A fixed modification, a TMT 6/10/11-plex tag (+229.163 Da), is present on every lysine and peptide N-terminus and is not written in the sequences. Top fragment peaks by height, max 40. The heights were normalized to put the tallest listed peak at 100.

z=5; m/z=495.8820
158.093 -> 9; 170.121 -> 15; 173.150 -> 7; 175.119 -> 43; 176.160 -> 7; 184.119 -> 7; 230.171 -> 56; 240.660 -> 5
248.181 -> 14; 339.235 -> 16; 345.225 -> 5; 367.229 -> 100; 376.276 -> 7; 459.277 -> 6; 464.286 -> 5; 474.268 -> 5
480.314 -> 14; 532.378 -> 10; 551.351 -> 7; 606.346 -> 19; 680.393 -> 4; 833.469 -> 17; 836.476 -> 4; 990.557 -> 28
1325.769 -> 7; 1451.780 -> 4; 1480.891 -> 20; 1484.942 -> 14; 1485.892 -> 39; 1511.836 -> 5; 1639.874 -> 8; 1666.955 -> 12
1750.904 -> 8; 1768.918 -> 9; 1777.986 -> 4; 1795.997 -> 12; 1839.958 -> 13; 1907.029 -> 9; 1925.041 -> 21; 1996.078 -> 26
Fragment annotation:
| m/z | ion |
|---|---|
| 158.09 | y1-NH3 |
| 175.12 | y1 |
| 184.12 | b1(2+) |
| 230.17 | cleaved tag |
| 240.66 | b2(2+) |
| 339.24 | a1 |
| 345.23 | y3 |
| 367.23 | b1 |
| 474.27 | y4 |
| 480.31 | b2 |
| 551.35 | b3 |
| 680.39 | b4 |
| 1480.89 | y8 |
| 1666.96 | y10 |
| 1777.99 | y11-H2O |
| 1796.00 | y11 |
| 1907.03 | y12-H2O |
| 1925.04 | y12 |
| 1996.08 | y13 |
Candidate: HIAEEADKKYEEVAR
Confidence in the match: firm
PTMs: only the fixed ones; Formula: C101[13C]12H182N25[15N]3O33; Monoisotopic mass: 2474.3738 Da; Precursor mass error: -0.1 ppm; Cleavages seen: 9 of 14; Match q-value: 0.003; Precursor neutral mass: 2474.374 Da

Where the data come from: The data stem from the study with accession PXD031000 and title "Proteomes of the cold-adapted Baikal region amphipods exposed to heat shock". Whole animals (pooled for small species); reduction with TCEP, alkylation with IAA, trypsin digestion and TMT 10-plex labelling on SP3 beads; nano-UPLC C18 150-min gradient, chip-based ESI, Q Exactive HCD. Conditions of this sample: organism: Eulimnogammarus verrucosus; material: whole body; mixed conditions: heat shock (24.6 °C, 24 h), control 6 °C before and after exposition, pooled reference. Digest: trypsin. Instrument used: Q Exactive. Fragment peaks have been charge-reduced to 1+ wherever their charge could be determined.